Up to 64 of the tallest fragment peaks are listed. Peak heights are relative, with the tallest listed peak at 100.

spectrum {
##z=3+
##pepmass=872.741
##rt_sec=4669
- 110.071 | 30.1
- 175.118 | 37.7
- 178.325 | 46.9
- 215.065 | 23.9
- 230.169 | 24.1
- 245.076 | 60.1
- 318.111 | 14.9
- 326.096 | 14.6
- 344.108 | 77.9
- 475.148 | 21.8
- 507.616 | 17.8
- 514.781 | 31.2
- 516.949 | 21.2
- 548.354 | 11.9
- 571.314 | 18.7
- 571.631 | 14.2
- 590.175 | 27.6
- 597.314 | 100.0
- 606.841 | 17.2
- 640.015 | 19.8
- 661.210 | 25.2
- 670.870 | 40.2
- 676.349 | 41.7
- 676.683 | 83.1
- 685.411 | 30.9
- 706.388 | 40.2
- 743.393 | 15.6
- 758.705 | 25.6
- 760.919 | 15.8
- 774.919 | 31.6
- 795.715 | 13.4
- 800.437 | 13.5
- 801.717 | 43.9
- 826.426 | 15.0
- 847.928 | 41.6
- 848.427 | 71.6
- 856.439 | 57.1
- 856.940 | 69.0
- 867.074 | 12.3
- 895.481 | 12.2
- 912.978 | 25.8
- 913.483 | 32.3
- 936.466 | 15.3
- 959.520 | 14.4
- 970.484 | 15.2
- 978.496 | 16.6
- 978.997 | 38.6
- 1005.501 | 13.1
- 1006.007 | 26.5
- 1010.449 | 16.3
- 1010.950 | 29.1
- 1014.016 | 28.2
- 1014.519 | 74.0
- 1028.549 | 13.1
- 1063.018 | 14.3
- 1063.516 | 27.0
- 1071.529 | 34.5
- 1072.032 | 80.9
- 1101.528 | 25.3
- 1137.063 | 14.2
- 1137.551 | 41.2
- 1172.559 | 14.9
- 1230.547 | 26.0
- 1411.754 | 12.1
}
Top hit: (ac)-GDEMDAMIPEREMK(tmt)DFQFR, 99%
Mods: acetylation on the N-terminus and a TMT 6/10/11-plex tag on K14
Formula: C109[13C]4H175N28[15N]O36S3
Matched intensity: 52%
Cleavages seen: 10 of 18
Protein: Nuclear pore complex protein Nup214 (NUP214, P35658)
Location: 2-20
Observed mass: 2615.201 Da
Annotation:
175.118 y1
597.314 y4
743.393 y9++
856.439 y11++
912.978 y12++
978.496 y13++
1014.016 y14++
1071.529 y15++
1137.063 y16++
215.065 b2
344.108 b3
475.148 b4
590.175 b5
661.210 b6
1010.449 b15++
847.928 y11-NH3++
1005.501 y14-NH3++
1063.018 y15-NH3++
326.096 b3-H2O
867.074 precursor-NH3+++
318.111 internal MDA
230.169 cleaved tag
848.427 y11-NH3++ isotope
856.940 y11++ isotope
913.483 y12++ isotope
978.997 y13++ isotope
1006.007 y14-NH3++ isotope
1010.950 b15++ isotope
1063.516 y15-NH3++ isotope
1072.032 y15++ isotope
Probably co-isolated: (tmt)-RVEELGDLAQAHIQQLSEAAGEDDHFLIR, 4+, precursor 873.20. Ions: y4 548.354, y5 685.411, y6 800.437, b7 1028.549, y9 1101.528, y10 1172.559

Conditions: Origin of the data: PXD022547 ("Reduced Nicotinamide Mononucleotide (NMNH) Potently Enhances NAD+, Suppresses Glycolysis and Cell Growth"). Sample organism: Homo sapiens. The sample: material: cultured cells. The digestion used trypsin. Instrument = Orbitrap Fusion Lumos; fragmentation = HCD.